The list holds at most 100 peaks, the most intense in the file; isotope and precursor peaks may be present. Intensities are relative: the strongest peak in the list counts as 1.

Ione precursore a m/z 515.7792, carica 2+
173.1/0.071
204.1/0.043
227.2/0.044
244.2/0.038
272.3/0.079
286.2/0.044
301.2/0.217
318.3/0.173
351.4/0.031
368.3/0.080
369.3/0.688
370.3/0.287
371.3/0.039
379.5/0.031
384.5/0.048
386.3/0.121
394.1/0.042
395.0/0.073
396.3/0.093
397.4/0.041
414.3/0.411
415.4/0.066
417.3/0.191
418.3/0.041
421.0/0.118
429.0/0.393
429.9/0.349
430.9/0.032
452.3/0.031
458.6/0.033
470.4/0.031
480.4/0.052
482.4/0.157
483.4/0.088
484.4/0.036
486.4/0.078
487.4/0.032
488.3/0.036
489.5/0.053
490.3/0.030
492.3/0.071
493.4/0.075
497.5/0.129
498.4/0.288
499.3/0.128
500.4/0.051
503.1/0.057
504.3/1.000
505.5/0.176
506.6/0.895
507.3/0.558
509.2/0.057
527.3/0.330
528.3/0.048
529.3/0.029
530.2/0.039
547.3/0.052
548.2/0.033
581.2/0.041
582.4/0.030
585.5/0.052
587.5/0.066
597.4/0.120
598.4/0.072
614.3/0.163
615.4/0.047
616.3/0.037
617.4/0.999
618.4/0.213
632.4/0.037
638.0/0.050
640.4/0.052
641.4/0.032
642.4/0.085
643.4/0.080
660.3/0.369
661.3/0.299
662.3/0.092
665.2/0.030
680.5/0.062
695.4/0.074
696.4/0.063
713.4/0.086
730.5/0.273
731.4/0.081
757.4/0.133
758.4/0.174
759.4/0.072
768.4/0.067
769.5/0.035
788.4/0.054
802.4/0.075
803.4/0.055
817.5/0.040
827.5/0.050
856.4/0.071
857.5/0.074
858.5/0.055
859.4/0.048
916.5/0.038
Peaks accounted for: y5 (504.3); y6 (617.4); precursor-18^2 (506.6); b4 (414.3); b5 (527.3); y7 (730.5); b3 or y3-17 (301.2); y6+i (618.4); y4 (417.3); y5+i (505.5); y3 (318.3); b6 (614.3); a4 (386.3); b6-17 (597.4); b4-18 (396.3); b7 (713.4); y7+i (731.4); b7-18 (695.4); b2 (173.1); b4+i (415.4); b8 (827.5); b5+i (528.3); b6+i (615.4); y2 (204.1); y4+i (418.3)
Sequence: GDQILSVNGK
Confidence: firm, 99%
Error: -1.6 ppm | Backbone bonds with an ion: 7 of 9 | Order not fixed by the main ion series: G1-D2, G9-K10

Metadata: This one is from Magallana gigas. Sample details: material: gill mitochondria; extract: phosphoprotein-enriched mitochondrial proteins. Protease: trypsin. The fragment scans are low resolution (about ±0.5 m/z).